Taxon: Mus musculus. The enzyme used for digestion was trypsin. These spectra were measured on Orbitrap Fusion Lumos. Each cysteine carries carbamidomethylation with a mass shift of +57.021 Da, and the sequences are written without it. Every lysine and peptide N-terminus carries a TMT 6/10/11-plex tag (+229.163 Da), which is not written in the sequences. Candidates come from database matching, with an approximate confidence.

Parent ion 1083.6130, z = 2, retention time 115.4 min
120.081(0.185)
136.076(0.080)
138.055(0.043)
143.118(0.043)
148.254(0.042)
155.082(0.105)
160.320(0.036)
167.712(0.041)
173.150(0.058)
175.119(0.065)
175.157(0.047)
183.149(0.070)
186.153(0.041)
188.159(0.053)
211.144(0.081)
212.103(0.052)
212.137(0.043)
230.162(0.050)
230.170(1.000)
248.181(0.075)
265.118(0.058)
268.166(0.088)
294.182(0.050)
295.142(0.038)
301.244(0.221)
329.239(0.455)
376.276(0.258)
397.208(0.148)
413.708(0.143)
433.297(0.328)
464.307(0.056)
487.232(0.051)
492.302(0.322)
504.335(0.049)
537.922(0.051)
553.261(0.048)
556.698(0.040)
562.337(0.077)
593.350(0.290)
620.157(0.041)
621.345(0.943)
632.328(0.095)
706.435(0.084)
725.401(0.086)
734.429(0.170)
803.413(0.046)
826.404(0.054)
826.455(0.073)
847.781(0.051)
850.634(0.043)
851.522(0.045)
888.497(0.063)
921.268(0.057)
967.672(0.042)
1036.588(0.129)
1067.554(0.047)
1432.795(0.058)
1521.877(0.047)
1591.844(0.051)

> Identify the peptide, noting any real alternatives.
{"VYEIPGLEPITYEGK": "99%"}

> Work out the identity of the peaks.
230.170  cleaved tag
621.345  b3
329.239  b1
433.297  y2
492.302  b2
593.350  a3
376.276  y1
301.244  a1
734.429  b4
397.208  EIPG internal
1036.588  y7
155.082  PG internal
268.166  IPG internal
725.401  y4
706.435  a4
211.144  IP internal
136.076  imm Y
562.337  y3
826.455  y5
183.149  IP-CO internal
888.497  b6
265.118  TY internal
1432.795  y11
464.307  a2

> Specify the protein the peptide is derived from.
Large ribosomal subunit protein mL37 (Mrpl37, Q921S7), residues 49 to 63.